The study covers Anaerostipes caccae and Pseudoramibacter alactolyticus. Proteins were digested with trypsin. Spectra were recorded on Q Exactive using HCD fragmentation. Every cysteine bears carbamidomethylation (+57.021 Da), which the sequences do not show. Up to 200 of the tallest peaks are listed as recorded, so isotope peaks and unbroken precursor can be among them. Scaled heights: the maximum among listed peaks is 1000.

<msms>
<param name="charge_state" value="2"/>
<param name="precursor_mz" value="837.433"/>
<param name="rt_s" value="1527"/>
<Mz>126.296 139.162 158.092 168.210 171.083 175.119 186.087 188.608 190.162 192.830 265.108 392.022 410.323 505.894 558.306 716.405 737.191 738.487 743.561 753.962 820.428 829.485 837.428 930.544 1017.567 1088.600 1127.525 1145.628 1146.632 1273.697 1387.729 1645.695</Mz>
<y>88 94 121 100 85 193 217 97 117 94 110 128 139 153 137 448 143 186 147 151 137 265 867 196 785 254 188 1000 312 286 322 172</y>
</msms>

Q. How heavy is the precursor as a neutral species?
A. The calculation (m/z − 1.00728) × 2 returns 1672.851 Da.

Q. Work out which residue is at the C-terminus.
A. It is arginine (R).

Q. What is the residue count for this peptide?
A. 16 residues.

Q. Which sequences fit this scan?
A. NATNQGASTITQQLAR (0.99)

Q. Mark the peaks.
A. 158.09: a2, 175.12: y1, 186.09: b2, 716.41: y6, 829.49: y7, 837.43: precursor²⁺, 930.54: y8, 1017.57: y9, 1088.60: y10, 1145.63: y11, 1146.63: y11 iso1, 1273.70: y12, 1387.73: y13

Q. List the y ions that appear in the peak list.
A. y1, y6, y7, y8, y9, y10, y11, y12 and y13.

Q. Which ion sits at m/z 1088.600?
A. That peak, m/z 1088.600, is y10: the last 10 residues (ASTITQQLAR), charge 1+.

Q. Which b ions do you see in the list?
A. b2.